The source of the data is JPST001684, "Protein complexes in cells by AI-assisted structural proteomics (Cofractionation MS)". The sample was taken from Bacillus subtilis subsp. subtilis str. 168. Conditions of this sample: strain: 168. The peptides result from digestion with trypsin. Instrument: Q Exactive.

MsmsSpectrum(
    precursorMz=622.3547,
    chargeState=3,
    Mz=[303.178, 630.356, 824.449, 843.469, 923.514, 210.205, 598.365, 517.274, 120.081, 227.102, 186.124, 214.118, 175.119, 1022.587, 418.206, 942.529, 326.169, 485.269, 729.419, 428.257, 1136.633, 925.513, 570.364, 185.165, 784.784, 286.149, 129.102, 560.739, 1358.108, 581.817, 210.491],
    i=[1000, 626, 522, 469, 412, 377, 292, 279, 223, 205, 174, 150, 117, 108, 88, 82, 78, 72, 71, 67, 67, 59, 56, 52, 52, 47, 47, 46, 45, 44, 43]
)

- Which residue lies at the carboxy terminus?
  R = arginine.

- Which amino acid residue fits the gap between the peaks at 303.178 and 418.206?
  Observed difference: 115.028. Matching residue: aspartate (D). Residue mass: 115.027.

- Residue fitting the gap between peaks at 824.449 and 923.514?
  Gap 99.065: valine (V), residue mass 99.068.

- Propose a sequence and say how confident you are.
  1. KAGDIIPEVVNVLVDQR | 0.99

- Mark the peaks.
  [(303.178, "y2"), (630.356, "y5"), (824.449, "b8"), (843.469, "y7"), (923.514, "b9"), (598.365, "b6"), (517.274, "y4"), (120.081, "b3-18^2"), (227.102, "internal PE"), (186.124, "internal VN-28"), (214.118, "internal VN"), (175.119, "y1"), (1022.587, "b10"), (418.206, "y3"), (942.529, "y8"), (326.169, "internal PEV"), (485.269, "b5"), (729.419, "y6"), (1136.633, "b11"), (925.513, "y8-17"), (570.364, "a6"), (286.149, "y2-17")]

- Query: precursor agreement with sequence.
  Theory gives m/z 622.3545; the error is then +0.2 ppm.